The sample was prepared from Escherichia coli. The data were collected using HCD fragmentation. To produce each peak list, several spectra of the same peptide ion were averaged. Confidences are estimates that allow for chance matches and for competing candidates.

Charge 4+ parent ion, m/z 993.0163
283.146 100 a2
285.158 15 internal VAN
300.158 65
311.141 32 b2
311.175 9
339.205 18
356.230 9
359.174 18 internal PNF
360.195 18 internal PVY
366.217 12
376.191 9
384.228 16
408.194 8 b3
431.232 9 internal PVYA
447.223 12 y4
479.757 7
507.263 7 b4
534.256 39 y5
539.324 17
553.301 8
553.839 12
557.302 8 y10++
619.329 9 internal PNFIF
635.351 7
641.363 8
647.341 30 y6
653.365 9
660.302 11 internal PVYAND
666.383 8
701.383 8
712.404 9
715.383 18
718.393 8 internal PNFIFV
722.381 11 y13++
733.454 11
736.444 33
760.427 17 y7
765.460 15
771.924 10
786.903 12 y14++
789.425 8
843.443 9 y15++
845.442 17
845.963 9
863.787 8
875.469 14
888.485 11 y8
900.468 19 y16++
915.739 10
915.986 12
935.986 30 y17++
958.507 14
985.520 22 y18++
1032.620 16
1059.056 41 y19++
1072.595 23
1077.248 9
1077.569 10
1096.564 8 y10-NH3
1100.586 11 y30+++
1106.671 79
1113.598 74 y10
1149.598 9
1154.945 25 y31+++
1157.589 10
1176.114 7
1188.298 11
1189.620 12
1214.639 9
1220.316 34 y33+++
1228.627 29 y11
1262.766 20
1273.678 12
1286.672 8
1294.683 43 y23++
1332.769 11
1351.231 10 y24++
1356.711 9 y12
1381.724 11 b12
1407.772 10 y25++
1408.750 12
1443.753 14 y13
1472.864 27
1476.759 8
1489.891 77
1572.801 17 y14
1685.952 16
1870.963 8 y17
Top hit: YFPVYANDGKLLPNFIFVANIESKDPQQIISGNEK
Est. probability: 99%
Other contenders: none
Calculated monoisotopic mass: 3968.0360 Da